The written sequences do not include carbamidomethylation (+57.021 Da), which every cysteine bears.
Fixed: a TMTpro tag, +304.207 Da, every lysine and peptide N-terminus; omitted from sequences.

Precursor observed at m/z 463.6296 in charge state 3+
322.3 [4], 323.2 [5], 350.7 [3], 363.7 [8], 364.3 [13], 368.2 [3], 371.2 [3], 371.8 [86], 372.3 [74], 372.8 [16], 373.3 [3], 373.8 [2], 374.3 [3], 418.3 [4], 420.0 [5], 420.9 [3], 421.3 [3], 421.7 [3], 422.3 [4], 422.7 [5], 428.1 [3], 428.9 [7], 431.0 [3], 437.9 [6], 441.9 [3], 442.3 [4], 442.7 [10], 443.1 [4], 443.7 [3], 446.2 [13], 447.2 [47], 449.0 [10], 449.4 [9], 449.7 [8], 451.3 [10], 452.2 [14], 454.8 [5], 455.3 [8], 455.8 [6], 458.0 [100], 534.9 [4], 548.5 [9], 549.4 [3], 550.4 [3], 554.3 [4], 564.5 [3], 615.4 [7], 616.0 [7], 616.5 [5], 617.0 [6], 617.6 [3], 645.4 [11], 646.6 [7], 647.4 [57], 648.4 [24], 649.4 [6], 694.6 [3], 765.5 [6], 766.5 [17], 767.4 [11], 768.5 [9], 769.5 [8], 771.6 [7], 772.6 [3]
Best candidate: IQTPPPK
How sure: high, 98%
Formula: C52[13C]14H111N11[15N]4O16
Calculated monoisotopic mass: 1387.8684 Da
Mass error: -1.1 ppm
Explained intensity: 41%
Bond coverage: 5 of 6
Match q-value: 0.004
Organism: Homo sapiens
Neutral mass: 1387.867 Da
Explained peaks: y4^2 (371.8), b1 (418.3), y1 (451.3), parent-H2O^3 (458.0), y2 (548.5), y2 iso1 (549.4), y3 (645.4), b3 (647.4), b3 iso1 (648.4)

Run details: The sample analysed here came from Homo sapiens. Digest: trypsin. The peptide ions were fragmented by CID; the mass spectrometer was Orbitrap Fusion Lumos. Fragment tolerance: 0.5 m/z.